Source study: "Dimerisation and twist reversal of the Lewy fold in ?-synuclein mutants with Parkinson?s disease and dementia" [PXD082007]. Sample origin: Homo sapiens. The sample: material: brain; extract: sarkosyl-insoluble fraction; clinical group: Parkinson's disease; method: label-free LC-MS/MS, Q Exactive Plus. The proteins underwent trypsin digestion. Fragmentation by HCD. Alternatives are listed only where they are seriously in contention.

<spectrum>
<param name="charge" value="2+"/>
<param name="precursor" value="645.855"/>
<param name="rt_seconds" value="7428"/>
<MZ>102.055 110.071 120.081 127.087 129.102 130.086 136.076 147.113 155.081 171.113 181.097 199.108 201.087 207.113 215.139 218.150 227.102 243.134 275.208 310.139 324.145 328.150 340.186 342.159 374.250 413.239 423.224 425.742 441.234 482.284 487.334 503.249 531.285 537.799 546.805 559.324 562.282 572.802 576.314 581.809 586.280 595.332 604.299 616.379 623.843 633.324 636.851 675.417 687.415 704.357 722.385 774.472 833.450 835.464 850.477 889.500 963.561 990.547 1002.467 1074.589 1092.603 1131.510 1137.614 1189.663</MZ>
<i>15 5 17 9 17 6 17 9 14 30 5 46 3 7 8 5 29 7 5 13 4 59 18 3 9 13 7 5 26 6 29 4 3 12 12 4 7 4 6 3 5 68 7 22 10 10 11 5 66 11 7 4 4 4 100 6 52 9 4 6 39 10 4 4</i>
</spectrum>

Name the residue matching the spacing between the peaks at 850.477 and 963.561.
Between the peaks lies a gap of 113.084, matching leucine or isoleucine (L/I), for which the residue mass is 113.084.

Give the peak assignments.
y1 (147.113), y2 (218.150), y3 (374.250), y4 (487.334), y5 (616.379), y6 (687.415), y7 (850.477), y7(2+) (425.742), y8 (963.561), y8(2+) (482.284), y9 (1092.603), y9(2+) (546.805), y10 (1189.663), y10(2+) (595.332), b2 (199.108), b3 (328.150), b4 (441.234), b5 (604.299), b10(2+) (572.802), y1-H2O (129.102), y1-NH3 (130.086), y7-NH3 (833.450), y9-H2O (1074.589), y9-H2O(2+) (537.799), b2-H2O (181.097), b3-H2O (310.139), b4-H2O (423.224), a2 (171.113), a4 (413.239), precursor-H2O(2+) (636.851), int. AE (201.087), int. EL-CO (215.139), int. PE (227.102), int. EL (243.134), int. PEL (340.186), int. PELY (503.249), imm. E (102.055), imm. Y (136.076)

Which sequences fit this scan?
TPELYAELRAK
Probability correct: 99%